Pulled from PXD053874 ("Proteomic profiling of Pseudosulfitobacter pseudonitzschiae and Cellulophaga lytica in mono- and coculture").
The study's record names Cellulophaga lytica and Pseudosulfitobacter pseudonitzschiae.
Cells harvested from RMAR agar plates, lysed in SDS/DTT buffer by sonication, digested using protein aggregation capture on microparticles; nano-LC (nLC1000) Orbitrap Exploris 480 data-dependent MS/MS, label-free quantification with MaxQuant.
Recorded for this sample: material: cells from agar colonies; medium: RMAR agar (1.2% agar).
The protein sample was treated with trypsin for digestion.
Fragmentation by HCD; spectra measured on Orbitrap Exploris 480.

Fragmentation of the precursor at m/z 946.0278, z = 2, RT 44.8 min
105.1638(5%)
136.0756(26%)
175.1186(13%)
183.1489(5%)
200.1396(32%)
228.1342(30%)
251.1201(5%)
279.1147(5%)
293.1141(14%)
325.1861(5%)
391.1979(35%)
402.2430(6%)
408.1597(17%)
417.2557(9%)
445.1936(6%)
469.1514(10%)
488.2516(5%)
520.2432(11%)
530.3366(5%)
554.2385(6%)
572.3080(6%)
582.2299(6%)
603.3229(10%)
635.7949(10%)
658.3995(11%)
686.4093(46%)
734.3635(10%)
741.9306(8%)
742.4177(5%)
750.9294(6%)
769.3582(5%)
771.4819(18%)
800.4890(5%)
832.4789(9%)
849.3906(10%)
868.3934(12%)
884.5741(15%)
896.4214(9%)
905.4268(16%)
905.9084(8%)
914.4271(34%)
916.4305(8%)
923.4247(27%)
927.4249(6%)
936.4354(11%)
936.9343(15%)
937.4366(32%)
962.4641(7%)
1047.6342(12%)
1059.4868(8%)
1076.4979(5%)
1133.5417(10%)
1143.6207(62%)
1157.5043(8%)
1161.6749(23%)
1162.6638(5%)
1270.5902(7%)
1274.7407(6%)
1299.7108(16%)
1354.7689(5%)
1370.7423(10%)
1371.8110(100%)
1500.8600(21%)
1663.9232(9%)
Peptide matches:
1. NLYEPINYILQLGGKR (very high)
Formula: C87H139N23O24
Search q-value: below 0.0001
Organism: Cellulophaga lytica
Precursor neutral mass: 1890.041 Da
Stretches of unproven order: N1-L2, G13-K15
Interpreted peaks: y12+ 1371.8110; y12++ 686.4093; b3+ 391.1979; a2+ 200.1396; b2+ 228.1342; Imm-Y 136.0756; y10+ 1161.6749; y13+ 1500.8600; y7+ 771.4819; y8+ 884.5741; YE internal 293.1141; y1+ 175.1186; y9+ 1047.6342; b4+ 520.2432; y6+ 658.3995; y4+ 417.2557; y14+ 1663.9232; y13-H2O++ 741.9306; y13++ 750.9294; y11+ 1274.7407; y12-NH3+ 1354.7689; y13-NH3++ 742.4177; PIN internal 325.1861; PINY internal 488.2516; y5+ 530.3366